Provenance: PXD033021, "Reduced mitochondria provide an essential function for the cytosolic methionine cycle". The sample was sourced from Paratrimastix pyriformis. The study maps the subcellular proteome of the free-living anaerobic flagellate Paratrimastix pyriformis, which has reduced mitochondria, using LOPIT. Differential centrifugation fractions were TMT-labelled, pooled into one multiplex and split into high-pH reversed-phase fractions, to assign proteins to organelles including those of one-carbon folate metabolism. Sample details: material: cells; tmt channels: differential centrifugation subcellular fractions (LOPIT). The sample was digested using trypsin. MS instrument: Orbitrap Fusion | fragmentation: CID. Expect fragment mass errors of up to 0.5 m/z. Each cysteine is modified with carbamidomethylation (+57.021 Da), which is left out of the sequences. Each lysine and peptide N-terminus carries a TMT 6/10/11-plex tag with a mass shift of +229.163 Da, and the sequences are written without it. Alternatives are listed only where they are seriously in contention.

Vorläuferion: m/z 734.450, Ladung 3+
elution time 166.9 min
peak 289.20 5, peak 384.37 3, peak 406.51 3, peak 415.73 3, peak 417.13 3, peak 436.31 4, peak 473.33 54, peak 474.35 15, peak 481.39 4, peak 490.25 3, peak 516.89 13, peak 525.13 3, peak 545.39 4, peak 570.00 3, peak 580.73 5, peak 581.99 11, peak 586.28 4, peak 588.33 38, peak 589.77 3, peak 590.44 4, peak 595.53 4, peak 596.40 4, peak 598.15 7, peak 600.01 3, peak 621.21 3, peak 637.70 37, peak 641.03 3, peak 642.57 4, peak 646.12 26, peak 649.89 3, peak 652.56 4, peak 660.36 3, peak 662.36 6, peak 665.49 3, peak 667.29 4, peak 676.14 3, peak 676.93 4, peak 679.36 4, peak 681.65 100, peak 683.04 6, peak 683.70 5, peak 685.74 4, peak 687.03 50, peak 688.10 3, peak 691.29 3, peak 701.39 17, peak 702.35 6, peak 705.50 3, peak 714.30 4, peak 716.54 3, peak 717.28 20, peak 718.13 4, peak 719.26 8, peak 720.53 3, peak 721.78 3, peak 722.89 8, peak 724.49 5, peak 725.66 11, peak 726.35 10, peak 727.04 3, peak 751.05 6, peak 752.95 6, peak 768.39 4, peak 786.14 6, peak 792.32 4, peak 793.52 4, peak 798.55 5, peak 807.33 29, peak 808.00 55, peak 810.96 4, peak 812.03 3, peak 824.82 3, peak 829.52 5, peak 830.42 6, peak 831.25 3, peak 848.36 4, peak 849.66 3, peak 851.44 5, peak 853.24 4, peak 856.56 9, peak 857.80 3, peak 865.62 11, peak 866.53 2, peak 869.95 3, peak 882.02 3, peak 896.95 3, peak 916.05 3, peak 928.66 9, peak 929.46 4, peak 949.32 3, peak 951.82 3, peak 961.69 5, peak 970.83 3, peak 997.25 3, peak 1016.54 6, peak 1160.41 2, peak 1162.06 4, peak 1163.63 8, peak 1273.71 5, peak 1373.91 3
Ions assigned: 473.33 y2 | 588.33 y3 | 701.39 y4 | 829.52 y5 | 928.66 y6 | 961.69 b7 | 516.89 b8++ | 1273.71 b10 | 637.70 b10++ | 687.03 b11++ | 807.33 b13++ | 474.35 y2 13C | 702.35 y4 13C
Shortlist:
1. YLGITALAQIVQLDPK: 99%
Matched intensity: 34% | Bonds covered: 7 of 15 | Observed mass: 2200.328 Da